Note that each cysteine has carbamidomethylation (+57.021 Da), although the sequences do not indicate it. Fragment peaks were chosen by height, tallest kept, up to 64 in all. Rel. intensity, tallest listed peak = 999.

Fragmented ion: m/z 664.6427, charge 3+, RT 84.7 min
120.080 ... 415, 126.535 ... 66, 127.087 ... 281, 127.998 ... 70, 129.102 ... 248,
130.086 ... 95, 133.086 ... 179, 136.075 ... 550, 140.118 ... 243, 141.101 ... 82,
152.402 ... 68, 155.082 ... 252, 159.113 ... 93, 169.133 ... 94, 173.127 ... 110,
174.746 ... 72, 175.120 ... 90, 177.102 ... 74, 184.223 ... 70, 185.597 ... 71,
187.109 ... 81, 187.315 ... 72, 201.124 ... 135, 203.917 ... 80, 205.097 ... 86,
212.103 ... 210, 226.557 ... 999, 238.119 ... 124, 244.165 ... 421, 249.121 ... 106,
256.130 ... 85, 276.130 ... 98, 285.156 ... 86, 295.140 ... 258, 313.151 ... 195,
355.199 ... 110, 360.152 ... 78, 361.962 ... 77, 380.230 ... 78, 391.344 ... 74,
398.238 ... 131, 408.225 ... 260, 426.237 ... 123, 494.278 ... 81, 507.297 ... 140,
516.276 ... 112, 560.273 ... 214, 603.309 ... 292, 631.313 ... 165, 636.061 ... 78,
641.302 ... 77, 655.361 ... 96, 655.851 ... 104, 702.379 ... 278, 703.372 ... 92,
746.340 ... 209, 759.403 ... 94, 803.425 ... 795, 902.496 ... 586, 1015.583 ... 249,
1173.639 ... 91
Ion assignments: 175.120 is y1 +R, 560.273 is y5, 631.313 is y6 +A, 746.340 is y7 +D, 205.097 is b2 +GF, 276.130 is b3 +A, 177.102 is a2, 120.080 is Imm-F, 136.075 is Imm-Y
Suggested sequence: GFAFVEFVDAYDAGEAQR (confidence 0.90)
Modifications: none; Monoisotopic mass: 1990.9061 Da; Error: +0.1 ppm; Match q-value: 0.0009; Neutral mass: 1990.906 Da; Stretches of unproven order: G1-F2, F4-Y11, G14-Q17

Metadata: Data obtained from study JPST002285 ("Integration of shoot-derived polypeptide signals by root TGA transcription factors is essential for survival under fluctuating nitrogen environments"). The origin of the sample is Arabidopsis thaliana. Co-immunoprecipitation proteomics from Arabidopsis analysed on an Orbitrap Exploris 480. The protease used was trypsin. The measurements used Orbitrap Exploris 480 as the mass spectrometer and HCD for fragmentation.